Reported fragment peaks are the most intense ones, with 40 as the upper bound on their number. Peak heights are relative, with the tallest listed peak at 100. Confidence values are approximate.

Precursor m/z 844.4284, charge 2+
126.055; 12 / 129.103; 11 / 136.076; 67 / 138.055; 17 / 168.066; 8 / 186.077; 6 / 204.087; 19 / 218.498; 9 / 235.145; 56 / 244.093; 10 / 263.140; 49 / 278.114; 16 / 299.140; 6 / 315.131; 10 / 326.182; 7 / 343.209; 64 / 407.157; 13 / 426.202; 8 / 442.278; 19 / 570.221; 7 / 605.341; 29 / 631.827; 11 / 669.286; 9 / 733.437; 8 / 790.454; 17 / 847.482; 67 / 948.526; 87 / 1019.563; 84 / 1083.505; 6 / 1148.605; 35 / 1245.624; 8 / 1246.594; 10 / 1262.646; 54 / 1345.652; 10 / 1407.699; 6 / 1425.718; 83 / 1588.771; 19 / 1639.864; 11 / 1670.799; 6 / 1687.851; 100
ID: VYYNEATGGKYVPRA
Assignment confidence: 0.99
Chemical formula: C77H114N20O23; Theoretical neutral mass: 1686.8366 Da; Precursor error: +3.4 ppm; Matched intensity: 89%; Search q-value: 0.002; Order not shown by the fragments: P13-A15
What each peak is:
126.055; 12 = none / 129.103; 11 = none / 136.076; 67 = imm(Y) / 138.055; 17 = none / 168.066; 8 = none / 186.077; 6 = none / 204.087; 19 = none / 218.498; 9 = none / 235.145; 56 = a2 / 244.093; 10 = int NE / 263.140; 49 = b2 / 278.114; 16 = int YN / 299.140; 6 = none / 315.131; 10 = int NEA / 326.182; 7 = y3-NH3 / 343.209; 64 = y3 / 407.157; 13 = int YNE / 426.202; 8 = b3 / 442.278; 19 = y4 / 570.221; 7 = int YYNE / 605.341; 29 = y5 / 631.827; 11 = y12++ / 669.286; 9 = b5 / 733.437; 8 = y6 / 790.454; 17 = y7 / 847.482; 67 = y8 / 948.526; 87 = y9 / 1019.563; 84 = y10 / 1083.505; 6 = b10 / 1148.605; 35 = y11 / 1245.624; 8 = y12-NH3 / 1246.594; 10 = none / 1262.646; 54 = y12 / 1345.652; 10 = b12 / 1407.699; 6 = y13-H2O / 1425.718; 83 = y13 / 1588.771; 19 = y14 / 1639.864; 11 = none / 1670.799; 6 = none / 1687.851; 100 = prec

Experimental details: Species: Homo sapiens. Recorded for this sample: extract: MHC class I immunoprecipitated peptides. Data were acquired on peptides that had not been treated with a protease. The data come from orbitrap.